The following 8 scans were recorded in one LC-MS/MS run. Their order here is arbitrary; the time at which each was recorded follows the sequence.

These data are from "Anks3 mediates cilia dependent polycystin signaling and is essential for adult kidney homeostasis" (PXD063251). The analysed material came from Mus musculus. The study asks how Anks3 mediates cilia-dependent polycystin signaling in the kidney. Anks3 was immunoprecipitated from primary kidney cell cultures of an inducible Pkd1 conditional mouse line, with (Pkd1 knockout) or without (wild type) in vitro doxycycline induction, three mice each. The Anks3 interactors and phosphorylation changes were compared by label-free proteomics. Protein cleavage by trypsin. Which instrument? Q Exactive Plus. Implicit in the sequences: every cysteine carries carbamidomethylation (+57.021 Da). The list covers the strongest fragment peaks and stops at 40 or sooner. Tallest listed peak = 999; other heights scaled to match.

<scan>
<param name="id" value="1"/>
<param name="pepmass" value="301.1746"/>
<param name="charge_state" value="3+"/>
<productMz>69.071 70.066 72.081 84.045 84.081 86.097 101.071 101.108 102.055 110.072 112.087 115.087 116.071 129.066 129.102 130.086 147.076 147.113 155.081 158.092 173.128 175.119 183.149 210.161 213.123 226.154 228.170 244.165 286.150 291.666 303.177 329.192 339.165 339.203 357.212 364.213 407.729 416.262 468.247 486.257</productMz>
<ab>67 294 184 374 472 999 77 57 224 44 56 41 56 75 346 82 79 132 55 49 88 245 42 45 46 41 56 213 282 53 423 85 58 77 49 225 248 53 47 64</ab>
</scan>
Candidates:
#1 KVEELQR (very strong)
Interpreted peaks:
imm. V: 72.081
imm. E-H2O: 84.045
imm. K-NH3: 84.081
imm. L/I: 86.097
imm. Q: 101.071
a1: 101.108
imm. E: 102.055
imm. R-NH3: 112.087
y1-NH3: 158.092
y1: 175.119
b2-H2O: 210.161
b2: 228.170
y2-NH3: 286.150
y2: 303.177
b3-H2O: 339.203
b3: 357.212
y3: 416.262
b4-H2O: 468.247
b4: 486.257
Eluted at 24.9 min

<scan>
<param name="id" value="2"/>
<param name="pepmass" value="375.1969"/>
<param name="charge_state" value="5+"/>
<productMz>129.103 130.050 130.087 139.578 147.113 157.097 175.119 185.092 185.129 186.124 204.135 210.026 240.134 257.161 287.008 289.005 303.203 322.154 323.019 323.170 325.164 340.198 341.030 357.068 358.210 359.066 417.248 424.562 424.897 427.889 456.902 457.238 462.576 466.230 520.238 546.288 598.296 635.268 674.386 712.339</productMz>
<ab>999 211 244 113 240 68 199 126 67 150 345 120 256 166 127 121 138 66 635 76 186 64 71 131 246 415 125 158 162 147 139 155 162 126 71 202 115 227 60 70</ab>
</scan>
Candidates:
#1 KQTENARPSGEKENVGK (very strong)
Interpreted peaks:
y1-H2O: 129.103
y1-NH3: 130.087
y1: 147.113
y2-H2O: 186.124
y2: 204.135
b2-NH3: 240.134
b2: 257.161
y3: 303.203
b3-H2O: 340.198
b3: 358.210
y4: 417.248
y12+++: 424.562
y12+++ 13C: 424.897
y13+++: 462.576
y5: 546.288
y6: 674.386
Eluted at 20.2 min

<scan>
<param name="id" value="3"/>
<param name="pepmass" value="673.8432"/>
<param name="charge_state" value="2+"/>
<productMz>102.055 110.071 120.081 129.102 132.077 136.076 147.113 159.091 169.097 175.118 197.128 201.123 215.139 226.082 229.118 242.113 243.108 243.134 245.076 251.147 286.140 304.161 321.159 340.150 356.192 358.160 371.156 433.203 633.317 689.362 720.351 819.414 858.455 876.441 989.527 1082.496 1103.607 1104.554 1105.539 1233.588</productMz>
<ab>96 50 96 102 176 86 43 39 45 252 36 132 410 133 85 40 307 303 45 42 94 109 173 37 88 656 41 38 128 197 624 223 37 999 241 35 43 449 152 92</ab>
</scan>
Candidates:
#1 LEDLGVSSLEER (very strong)
Interpreted peaks:
imm. E: 102.055
y1: 175.118
internal SL: 201.123
a2: 215.139
internal DL: 229.118
b2: 243.134
internal ED: 245.076
internal DLG: 286.140
y2: 304.161
b3-H2O: 340.150
b3: 358.160
y3: 433.203
y5: 633.317
y6: 720.351
y7: 819.414
y8: 876.441
y9: 989.527
y10: 1104.554
y11: 1233.588
Eluted at 87.5 min

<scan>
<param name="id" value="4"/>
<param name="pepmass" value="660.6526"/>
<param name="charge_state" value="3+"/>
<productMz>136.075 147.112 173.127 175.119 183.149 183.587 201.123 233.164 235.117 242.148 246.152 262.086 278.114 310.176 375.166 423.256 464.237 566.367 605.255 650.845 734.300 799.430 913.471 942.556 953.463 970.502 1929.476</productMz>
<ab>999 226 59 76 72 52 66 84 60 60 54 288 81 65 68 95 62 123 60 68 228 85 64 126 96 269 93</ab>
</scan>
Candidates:
#1 NM[+15.9949]LTEELYGNTFQLYK (very strong)
Interpreted peaks:
imm. Y: 136.075
y1: 147.112
internal QL: 242.148
b2: 262.086
y2: 310.176
b3: 375.166
y3: 423.256
b5: 605.255
b6: 734.300
y6: 799.430
y7: 913.471
y8-NH3: 953.463
y8: 970.502
Eluted at 133.7 min

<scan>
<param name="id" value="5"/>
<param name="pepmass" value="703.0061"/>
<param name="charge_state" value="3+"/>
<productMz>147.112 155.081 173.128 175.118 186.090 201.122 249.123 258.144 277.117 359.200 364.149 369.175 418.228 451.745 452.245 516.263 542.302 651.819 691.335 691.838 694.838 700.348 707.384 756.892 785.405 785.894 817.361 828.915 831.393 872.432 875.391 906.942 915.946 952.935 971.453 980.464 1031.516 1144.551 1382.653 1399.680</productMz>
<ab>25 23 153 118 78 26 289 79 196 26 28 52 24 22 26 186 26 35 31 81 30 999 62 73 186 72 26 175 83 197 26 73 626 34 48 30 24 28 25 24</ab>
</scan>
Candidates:
#1 FESSSGLPGVDETGQTRPSR (very strong)
Interpreted peaks:
internal PG: 155.081
y1: 175.118
a2: 249.123
internal SGL: 258.144
b2: 277.117
y3: 359.200
b3: 364.149
internal PGVD: 369.175
y8++: 451.745
y9++: 516.263
y12++: 651.819
y13-H2O++: 691.335
y13-NH3++: 691.838
y13++: 700.348
y14++: 756.892
y15++: 785.405
y16++: 828.915
y17++: 872.432
y18-H2O++: 906.942
y18++: 915.946
y19-H2O++: 971.453
y19++: 980.464
y9: 1031.516
y13-NH3: 1382.653
y13: 1399.680
Eluted at 63.8 min

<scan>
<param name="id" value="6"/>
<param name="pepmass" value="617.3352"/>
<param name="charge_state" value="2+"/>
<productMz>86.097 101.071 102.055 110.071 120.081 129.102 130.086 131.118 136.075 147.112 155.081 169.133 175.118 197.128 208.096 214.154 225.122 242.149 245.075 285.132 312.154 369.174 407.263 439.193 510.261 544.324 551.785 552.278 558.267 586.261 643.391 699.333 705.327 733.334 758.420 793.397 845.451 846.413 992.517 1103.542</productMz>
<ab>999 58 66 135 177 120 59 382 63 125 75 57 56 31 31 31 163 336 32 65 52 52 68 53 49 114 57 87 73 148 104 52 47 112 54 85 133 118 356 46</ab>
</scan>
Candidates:
#1 LQFSDVHFLK (very strong)
Interpreted peaks:
imm. L/I: 86.097
imm. Q: 101.071
imm. H: 110.071
imm. F: 120.081
y1-H2O: 129.102
y1-NH3: 130.086
y1: 147.112
a2: 214.154
b2-NH3: 225.122
b2: 242.149
internal HF: 285.132
y3: 407.263
internal SDVH: 439.193
y4: 544.324
y9-H2O++: 551.785
y9-NH3++: 552.278
y5: 643.391
y6: 758.420
y7: 845.451
y8: 992.517
y9-NH3: 1103.542
Eluted at 105.9 min

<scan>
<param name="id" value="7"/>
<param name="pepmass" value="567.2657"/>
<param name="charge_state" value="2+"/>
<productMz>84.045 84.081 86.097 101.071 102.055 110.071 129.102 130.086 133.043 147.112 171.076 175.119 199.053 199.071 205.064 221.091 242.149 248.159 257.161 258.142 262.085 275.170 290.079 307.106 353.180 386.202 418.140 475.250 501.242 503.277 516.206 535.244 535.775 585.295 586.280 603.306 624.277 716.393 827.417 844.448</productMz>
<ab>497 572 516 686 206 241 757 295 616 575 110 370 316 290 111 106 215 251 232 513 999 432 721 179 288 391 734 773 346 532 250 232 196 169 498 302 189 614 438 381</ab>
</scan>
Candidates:
#1 CEQLQAEQK (very strong)
Interpreted peaks:
imm. E-H2O: 84.045
imm. K-NH3: 84.081
imm. L/I: 86.097
imm. Q: 101.071
imm. E: 102.055
y1-H2O: 129.102
y1-NH3: 130.086
a1: 133.043
y1: 147.112
internal QL: 242.149
y2-H2O: 257.161
y2-NH3: 258.142
a2: 262.085
y2: 275.170
b2: 290.079
y3-H2O: 386.202
b3: 418.140
y4: 475.250
y5-H2O: 585.295
y5-NH3: 586.280
y5: 603.306
y6: 716.393
y7-NH3: 827.417
y7: 844.448
Eluted at 26.5 min

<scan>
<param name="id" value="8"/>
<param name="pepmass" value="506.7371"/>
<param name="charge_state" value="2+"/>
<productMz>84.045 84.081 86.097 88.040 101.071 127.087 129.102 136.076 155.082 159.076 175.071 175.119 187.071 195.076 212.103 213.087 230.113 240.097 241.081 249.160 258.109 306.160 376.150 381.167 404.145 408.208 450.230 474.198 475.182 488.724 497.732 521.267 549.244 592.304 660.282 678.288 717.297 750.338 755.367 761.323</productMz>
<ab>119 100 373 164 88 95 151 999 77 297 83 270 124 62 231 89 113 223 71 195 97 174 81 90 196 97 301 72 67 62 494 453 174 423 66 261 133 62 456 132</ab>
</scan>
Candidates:
#1 QEYAASTSR (very strong)
Interpreted peaks:
imm. E-H2O: 84.045
a1: 101.071
imm. Y: 136.076
internal AS: 159.076
y1: 175.119
a2: 230.113
b2-H2O: 240.097
b2-NH3: 241.081
b2: 258.109
b3-NH3: 404.145
y4: 450.230
b4-H2O: 474.198
b4-NH3: 475.182
precursor-H2O++: 497.732
y5: 521.267
y6: 592.304
y7: 755.367
Eluted at 23.7 min